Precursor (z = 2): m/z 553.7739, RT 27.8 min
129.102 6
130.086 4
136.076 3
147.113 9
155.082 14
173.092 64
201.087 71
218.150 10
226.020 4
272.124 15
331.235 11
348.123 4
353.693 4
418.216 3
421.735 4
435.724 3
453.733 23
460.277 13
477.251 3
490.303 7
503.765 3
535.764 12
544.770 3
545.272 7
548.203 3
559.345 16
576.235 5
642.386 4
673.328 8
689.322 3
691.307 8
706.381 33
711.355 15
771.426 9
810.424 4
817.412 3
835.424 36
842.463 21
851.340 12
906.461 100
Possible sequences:
1. AEAEM(+15.99)VELAK [0.99]
Elemental formula: C46H79N11O18S
Calculated mass: 1105.5325 Da
Mass error: +0.7 ppm
Intensity explained: 81%
Protein: Large ribosomal subunit protein bL9 (rplI, Q3ZZV8)
Residues: 61-70
Neutral mass: 1105.533 Da
Order taken from the database: A1-E2
What each peak is:
- 129.102: y1-H2O
- 130.086: y1-NH3
- 147.113: y1
- 173.092: a2
- 201.087: b2
- 218.150: y2
- 272.124: b3
- 331.235: y3
- 348.123: int(AEM(+15.99))
- 353.693: y6^2+
- 418.216: y7^2+
- 421.735: y8-CH4SO^2+
- 453.733: y8^2+
- 460.277: y4
- 544.770: parent-H2O^2+
- 548.203: b5
- 559.345: y5
- 642.386: y6-CH4SO
- 706.381: y6
- 771.426: y7-CH4SO
- 817.412: y7-H2O
- 835.424: y7
- 842.463: y8-CH4SO
- 906.461: y8

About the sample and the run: The sample material stems from Dehalococcoides mccartyi CBDB1. Sample details: strain: CBDB1; material: cells; medium: carbonate-buffered synthetic medium with acetate, hydrogen and 1,2,3-trichlorobenzene. Enzymatic digestion was performed using trypsin.